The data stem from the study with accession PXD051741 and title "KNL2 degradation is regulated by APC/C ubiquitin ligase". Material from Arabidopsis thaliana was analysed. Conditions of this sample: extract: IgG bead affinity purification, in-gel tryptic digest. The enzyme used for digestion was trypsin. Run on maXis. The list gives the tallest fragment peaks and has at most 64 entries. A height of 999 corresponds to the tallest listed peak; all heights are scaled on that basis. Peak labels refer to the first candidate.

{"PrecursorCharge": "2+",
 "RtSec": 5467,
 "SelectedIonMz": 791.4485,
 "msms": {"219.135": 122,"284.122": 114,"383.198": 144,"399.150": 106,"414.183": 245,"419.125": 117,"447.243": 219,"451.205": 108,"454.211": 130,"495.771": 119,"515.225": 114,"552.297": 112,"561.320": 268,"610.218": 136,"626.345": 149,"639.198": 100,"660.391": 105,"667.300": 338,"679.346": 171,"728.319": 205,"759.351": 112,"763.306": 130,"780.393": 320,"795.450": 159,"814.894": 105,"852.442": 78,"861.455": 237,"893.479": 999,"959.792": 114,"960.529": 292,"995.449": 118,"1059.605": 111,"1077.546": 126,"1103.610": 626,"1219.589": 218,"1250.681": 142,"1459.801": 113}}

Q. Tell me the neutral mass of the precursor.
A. Evaluating 2 × (m/z − 1.00728) gives 1580.882 Da.

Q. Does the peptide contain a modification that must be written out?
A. Negative.

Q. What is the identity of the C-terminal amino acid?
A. It is leucine or isoleucine (L/I).

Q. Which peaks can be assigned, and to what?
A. 219.135 (y2), 383.198 (b4-H2O), 447.243 (b8++), 495.771 (b9++), 667.300 (b6), 780.393 (b7), 893.479 (b8), 1103.610 (b10), 1250.681 (b11)

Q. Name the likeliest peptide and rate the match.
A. DATIEHLLPIFLSL
Posterior probability: 99%
Runners-up: none in contention

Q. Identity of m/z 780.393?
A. m/z 780.393 is b7: the first 7 residues (DATIEHL), charge 1+.

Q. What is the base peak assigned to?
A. The m/z 893.479 peak is b8, meaning the first 8 residues (DATIEHLL), charge 1+.

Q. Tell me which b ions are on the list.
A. b6, b7, b8, b9, b10 and b11.

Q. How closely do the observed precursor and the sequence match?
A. Since the calculated m/z is 791.4480, the error works out to +0.7 ppm.